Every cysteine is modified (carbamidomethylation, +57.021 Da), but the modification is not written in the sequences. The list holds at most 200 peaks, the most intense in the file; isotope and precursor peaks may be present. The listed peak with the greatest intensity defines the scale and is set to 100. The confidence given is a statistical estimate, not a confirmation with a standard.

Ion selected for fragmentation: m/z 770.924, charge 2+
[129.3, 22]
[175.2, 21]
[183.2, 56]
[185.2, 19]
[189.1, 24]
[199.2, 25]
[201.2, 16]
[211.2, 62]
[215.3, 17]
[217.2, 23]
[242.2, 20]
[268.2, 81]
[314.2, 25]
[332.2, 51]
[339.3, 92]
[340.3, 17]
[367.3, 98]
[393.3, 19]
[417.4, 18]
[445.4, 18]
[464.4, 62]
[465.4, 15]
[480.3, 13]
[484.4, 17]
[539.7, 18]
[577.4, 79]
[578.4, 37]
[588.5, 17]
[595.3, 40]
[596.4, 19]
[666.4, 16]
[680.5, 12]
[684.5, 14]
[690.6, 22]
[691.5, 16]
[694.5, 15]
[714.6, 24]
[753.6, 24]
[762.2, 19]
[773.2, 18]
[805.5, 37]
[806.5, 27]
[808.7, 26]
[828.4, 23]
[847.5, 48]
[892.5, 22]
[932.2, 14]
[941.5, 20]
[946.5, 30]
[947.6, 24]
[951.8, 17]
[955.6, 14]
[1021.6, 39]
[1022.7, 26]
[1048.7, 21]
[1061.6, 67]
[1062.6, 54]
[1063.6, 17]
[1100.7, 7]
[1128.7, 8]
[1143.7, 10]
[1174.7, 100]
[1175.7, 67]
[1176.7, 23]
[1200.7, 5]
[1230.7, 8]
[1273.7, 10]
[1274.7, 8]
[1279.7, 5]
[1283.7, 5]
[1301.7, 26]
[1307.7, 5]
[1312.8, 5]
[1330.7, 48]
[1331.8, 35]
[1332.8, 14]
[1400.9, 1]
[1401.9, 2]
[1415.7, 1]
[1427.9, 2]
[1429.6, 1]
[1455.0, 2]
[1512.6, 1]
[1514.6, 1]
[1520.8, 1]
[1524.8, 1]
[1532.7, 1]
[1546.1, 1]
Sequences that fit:
* (+26.02)-LAGVLDVYEAHLSK	0.80
Neutral mass: 1539.833 Da
Assigned peaks:
1174.7  y10
367.3  b4
339.3  a4
268.2  b3
577.4  b6-H2O
1061.6  y9
1175.7  y10 iso1
211.2  b2
183.2  a2
1062.6  y9 iso1
847.5  y7
1330.7  y12
595.3  b6
578.4  b6-H2O iso1
1331.8  y12 iso1
946.5  y8
217.2  y2-NH3
596.4  b6 iso1
762.2  precursor-H2O^2
484.4  y4
694.5  b7
684.5  y6
480.3  b5
1273.7  y11
1274.7  y11 iso1
1312.8  y12-H2O
1307.7  b12
1279.7  a12

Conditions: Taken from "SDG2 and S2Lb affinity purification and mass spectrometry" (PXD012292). The sample originates from Arabidopsis thaliana. Affinity purification-mass spectrometry was used to identify proteins interacting with the Arabidopsis histone H3K4 methyltransferase SDG2 and the COMPASS-like subunit S2Lb. Immunoprecipitates from myc-SDG2 and S2Lb-GFP expressing seedlings were compared with wild-type seedling controls across biological replicates. Experimental condition: material: seedlings; time: 10 days old. The peptides result from digestion with trypsin. Mass spectrometer: Orbitrap Fusion. Fragment masses are of low resolution, good to about 0.5 m/z.